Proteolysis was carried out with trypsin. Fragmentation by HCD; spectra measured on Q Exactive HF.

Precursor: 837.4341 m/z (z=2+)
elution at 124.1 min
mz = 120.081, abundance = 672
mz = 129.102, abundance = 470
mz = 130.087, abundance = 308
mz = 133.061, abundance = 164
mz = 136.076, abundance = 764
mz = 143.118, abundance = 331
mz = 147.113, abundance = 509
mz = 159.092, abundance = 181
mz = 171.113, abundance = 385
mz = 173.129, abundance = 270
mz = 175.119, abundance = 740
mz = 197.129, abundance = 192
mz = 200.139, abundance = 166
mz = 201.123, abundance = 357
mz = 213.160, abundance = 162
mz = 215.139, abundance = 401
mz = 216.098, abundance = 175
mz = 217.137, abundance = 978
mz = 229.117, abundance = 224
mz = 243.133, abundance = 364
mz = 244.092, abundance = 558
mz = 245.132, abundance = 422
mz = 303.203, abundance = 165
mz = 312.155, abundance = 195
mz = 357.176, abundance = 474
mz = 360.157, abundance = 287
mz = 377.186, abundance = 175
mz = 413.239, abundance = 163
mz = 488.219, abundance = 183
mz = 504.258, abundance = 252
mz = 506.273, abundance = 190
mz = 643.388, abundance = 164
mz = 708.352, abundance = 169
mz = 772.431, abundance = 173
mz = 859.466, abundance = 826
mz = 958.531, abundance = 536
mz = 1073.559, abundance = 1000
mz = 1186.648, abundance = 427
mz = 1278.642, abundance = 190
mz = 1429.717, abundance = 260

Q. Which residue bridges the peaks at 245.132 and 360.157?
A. It works out to 115.025, which fits aspartate (D) (residue mass 115.027).

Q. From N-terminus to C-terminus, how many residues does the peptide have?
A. It contains 14 residues.

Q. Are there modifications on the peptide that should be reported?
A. No, there is none to report.

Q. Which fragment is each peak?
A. 175.119 (y1) | 643.388 (y5) | 772.431 (y6) | 859.466 (y7) | 958.531 (y8) | 1073.559 (y9) | 1186.648 (y10) | 1429.717 (y12) | 245.132 (b2) | 360.157 (b3) | 488.219 (b4) | 217.137 (a2) | 201.123 (int LD-CO) | 216.098 (int DQ-CO) | 229.117 (int LD) | 244.092 (int DQ) | 357.176 (int LDQ)

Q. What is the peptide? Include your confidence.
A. MLDQLDVSENQIIR - 99%

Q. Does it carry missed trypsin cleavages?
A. Missed cleavages: none.

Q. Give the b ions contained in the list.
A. b2, b3 and b4.

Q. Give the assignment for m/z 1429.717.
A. m/z 1429.717 is y12: the last 12 residues (DQLDVSENQIIR), charge 1+.